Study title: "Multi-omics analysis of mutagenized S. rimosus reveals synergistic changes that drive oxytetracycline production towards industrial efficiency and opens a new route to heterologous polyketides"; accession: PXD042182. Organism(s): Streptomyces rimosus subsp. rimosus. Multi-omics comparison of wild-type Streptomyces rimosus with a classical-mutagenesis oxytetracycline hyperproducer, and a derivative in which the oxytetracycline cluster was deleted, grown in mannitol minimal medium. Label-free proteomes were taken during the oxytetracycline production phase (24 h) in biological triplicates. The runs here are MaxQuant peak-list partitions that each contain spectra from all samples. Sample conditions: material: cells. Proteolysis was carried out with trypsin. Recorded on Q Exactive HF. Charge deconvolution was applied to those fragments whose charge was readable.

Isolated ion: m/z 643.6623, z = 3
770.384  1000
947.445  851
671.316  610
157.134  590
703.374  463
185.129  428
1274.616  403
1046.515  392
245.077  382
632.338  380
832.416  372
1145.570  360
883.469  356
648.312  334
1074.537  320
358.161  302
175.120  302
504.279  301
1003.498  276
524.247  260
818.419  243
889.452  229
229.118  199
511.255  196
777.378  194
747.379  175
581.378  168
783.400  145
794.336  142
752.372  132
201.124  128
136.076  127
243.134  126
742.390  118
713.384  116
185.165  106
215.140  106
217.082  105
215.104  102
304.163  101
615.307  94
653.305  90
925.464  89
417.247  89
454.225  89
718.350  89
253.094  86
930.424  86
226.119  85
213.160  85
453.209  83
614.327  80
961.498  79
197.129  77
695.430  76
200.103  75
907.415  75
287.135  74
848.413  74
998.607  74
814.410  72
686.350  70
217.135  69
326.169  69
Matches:
* ALLDEIEAANAAVHGYGSK (high, 99%)
Mods: none | Formula: C84H133N23O29 | Theoretical neutral mass: 1927.9640 Da | Intensity explained: 31% | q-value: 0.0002 | From protein: dUMP phosphatase (SRIMR7_33070, A0ABY3Z9K3) | Residues: 53-71 | Taxon: Streptomyces rimosus | Neutral mass: 1927.965 Da
What each peak is:
770.384  1000 none
947.445  851 none
671.316  610 none
157.134  590 a2
703.374  463 none
185.129  428 b2
1274.616  403 y13
1046.515  392 none
245.077  382 none
632.338  380 none
832.416  372 none
1145.570  360 y12
883.469  356 none
648.312  334 y6
1074.537  320 y11
358.161  302 internal LDE
175.120  302 none
504.279  301 none
1003.498  276 y10
524.247  260 none
818.419  243 y8
889.452  229 y9
229.118  199 none
511.255  196 y5
777.378  194 none
747.379  175 y7
581.378  168 none
783.400  145 none
794.336  142 none
752.372  132 none
201.124  128 none
136.076  127 immonium Y
243.134  126 none
742.390  118 none
713.384  116 none
185.165  106 none
215.140  106 none
217.082  105 none
215.104  102 none
304.163  101 none
615.307  94 none
653.305  90 none
925.464  89 none
417.247  89 none
454.225  89 y4
718.350  89 none
253.094  86 none
930.424  86 none
226.119  85 none
213.160  85 none
453.209  83 none
614.327  80 none
961.498  79 none
197.129  77 none
695.430  76 none
200.103  75 none
907.415  75 none
287.135  74 none
848.413  74 b17^2+
998.607  74 none
814.410  72 none
686.350  70 none
217.135  69 none
326.169  69 none
Probably co-isolated: SLHDAFVIVDEAQSLER, charge 3, m/z 643.66; its peaks: 175.120 [y1], 201.124 [b2], 304.163 [y2], 417.247 [y3], 453.209 [b4], 504.279 [y4], 524.247 [b5], 632.338 [y5], 671.316 [b6], 703.374 [y6], 770.384 [b7], 832.416 [y7], 883.469 [b8], 947.445 [y8], 1046.515 [y9]